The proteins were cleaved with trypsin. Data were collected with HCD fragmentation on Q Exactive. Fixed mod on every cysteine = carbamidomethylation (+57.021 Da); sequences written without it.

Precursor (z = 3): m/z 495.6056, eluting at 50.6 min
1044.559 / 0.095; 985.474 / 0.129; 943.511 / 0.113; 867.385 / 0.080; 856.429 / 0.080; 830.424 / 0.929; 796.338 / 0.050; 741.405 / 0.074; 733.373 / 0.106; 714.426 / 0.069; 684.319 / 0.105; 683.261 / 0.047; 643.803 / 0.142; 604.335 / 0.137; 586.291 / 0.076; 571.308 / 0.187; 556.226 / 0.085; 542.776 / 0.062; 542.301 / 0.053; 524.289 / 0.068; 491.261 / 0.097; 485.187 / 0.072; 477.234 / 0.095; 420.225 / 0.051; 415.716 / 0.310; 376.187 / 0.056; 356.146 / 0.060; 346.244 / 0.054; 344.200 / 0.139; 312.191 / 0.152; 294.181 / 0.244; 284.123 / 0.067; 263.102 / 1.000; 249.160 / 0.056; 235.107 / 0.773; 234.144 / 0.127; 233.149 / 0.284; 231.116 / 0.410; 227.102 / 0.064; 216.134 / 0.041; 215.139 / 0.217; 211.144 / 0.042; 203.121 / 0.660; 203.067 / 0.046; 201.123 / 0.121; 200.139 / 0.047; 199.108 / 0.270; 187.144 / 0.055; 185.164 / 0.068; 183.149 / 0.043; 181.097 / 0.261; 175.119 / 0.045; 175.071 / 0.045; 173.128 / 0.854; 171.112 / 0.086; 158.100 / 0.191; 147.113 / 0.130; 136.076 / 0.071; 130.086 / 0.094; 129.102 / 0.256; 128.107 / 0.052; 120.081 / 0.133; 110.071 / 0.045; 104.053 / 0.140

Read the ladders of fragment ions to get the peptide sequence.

The uncharged mass of the precursor at m/z 495.6056 (3+) is 1483.795 Da.

Reading the y ions from the C-terminus, with water plus a proton (19.018) as the start:
y1 147.113: +128.095 = K
y3 346.244: +199.131 = a gap (could be A + K, in either order)
y5 604.335: +258.091 = perhaps E + E
y6 733.373: +129.038 = E
y7 830.424: +97.051 = P
y8 943.511: +113.087 = L/I
y9 1044.559: +101.048 = T
From the last y ion to the whole peptide (MH+): 440.24 = a stretch that the mass alone does not identify

Take a proton (1.007) as the start and read the b series from the N-terminus:
b2 231.116: +230.109 = a gap (could be E + T, or M + V, in either order)
b3 344.200: +113.084 = L/I
b5 542.301: +198.101 = a gap (could be P + T, in either order)

Across the two ladders, b 344.200 to the complement of y 1044.559: 97.05 = P

Combined: [gap 230.109]LPTLPE[gap 258.091][gap 199.131]K. These steps give only the mass of each gap. L = Leu or Ile.

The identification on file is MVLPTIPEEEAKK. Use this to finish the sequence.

230.109 Da is MV, whose residues add up to 230.109.
258.091 Da is EE, whose residues add up to 258.085.
199.131 Da is AK, whose residues add up to 199.132.
Total: 1483.796 Da calculated, 1483.795 Da from the precursor.

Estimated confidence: 99%
Peak labels: 104.05 = M immonium, 129.10 = y(1)-H2O, 130.09 = y(1)-NH3, 147.11 = y(1), 203.12 = a(2), 231.12 = b(2), 294.18 = internal-LPT-H2O, 312.19 = internal-LPT, 344.20 = b(3), 346.24 = y(3), 356.15 = internal-PEE, 415.72 = y(7)^2, 485.19 = internal-PEEE, 524.29 = b(5)-H2O, 542.30 = b(5), 556.23 = internal-PEEEA, 571.31 = y(10)^2, 604.34 = y(5), 684.32 = internal-PEEEAK, 733.37 = y(6), 830.42 = y(7), 943.51 = y(8), 1044.56 = y(9)